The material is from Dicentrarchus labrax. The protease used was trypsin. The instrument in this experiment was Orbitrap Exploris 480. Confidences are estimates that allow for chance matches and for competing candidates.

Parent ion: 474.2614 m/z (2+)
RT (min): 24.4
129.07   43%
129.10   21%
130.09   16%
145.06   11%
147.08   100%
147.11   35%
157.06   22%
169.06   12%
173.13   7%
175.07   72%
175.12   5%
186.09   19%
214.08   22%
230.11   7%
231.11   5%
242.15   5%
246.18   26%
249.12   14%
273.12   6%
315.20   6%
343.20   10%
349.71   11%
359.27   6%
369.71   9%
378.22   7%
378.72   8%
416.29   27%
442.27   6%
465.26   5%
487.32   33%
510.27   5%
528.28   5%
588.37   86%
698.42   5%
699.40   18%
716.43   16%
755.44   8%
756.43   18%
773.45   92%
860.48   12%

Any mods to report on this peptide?
The answer is no.

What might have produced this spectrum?
SSGQTAGLVK (prob. 99%)

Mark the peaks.
y1 at 147.11, y2 at 246.18, y3 at 359.27, y4 at 416.29, y5 at 487.32, y6 at 588.37, y7 at 716.43, y8 at 773.45, y9 at 860.48, b2 at 175.07, y1-H2O at 129.10, y1-NH3 at 130.09, y7-H2O at 698.42, y7-NH3 at 699.40, y7-H2O++ at 349.71, y8-H2O at 755.44, y8-NH3 at 756.43, y8-H2O++ at 378.22, y8-NH3++ at 378.72, b2-H2O at 157.06, b3-H2O at 214.08, a2 at 147.08, precursor-H2O++ at 465.26, internal-AG at 129.07, internal-SG at 145.06, internal-GQ at 186.09, internal-QT at 230.11, internal-AGL at 242.15, internal-SGQ at 273.12, internal-TAGL at 343.20